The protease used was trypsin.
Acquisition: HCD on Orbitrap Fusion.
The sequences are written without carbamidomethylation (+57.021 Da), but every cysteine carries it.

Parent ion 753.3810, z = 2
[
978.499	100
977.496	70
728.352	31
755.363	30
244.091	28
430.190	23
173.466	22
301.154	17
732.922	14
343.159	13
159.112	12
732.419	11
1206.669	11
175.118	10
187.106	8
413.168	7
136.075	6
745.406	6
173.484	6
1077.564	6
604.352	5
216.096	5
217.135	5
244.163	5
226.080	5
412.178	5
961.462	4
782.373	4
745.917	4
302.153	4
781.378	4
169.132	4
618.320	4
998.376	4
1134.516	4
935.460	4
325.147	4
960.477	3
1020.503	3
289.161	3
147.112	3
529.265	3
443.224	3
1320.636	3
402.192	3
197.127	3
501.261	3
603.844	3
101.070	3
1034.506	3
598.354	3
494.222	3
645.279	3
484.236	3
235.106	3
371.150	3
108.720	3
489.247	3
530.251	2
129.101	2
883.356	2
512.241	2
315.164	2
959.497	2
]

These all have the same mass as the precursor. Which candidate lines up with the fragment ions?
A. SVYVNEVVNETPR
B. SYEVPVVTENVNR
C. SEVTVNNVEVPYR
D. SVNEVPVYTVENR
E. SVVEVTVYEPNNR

Choose D, SVNEVPVYTVENR. Match counts for b and y ions: 3 for A, 2 for B, 1 for C, 10 for D and 3 for E.

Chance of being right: 99%
Fragment assignments:
y8 977.496
b4 430.190
b3 301.154
int. VNE 343.159
a2 159.112
y1 175.118
b2 187.106
b4-NH3 413.168
imm Y 136.075
b4-H2O 412.178
y6 781.378
y5 618.320
int. VNE-H2O 325.147
y8-NH3 960.477
y2 289.161
b5 529.265
a4 402.192
a5 501.261
y8(2+) 489.247
b5-NH3 512.241
y8-H2O 959.497